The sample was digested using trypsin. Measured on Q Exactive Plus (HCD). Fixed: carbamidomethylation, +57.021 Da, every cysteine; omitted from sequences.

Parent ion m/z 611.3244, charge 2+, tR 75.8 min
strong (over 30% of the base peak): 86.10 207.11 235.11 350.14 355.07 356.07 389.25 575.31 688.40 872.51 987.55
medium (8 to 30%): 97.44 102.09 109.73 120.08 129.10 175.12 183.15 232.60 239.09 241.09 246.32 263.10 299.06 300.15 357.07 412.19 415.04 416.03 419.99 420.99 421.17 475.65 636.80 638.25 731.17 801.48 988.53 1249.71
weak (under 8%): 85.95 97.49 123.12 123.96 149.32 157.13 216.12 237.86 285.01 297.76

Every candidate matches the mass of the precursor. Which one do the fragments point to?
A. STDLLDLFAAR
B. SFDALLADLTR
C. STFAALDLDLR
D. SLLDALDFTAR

Option: B; peptide: SFDALLADLTR.

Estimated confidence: secure, 99%
Peak identities: 86.10 (Imm-L/I), 120.08 (Imm-F), 175.12 (y_1), 207.11 (a_2), 235.11 (b_2), 263.10 (int. FD), 300.15 (int. DAL), 350.14 (b_3), 389.25 (y_3), 421.17 (b_4), 575.31 (y_5), 688.40 (y_6), 801.48 (y_7), 872.51 (y_8), 987.55 (y_9)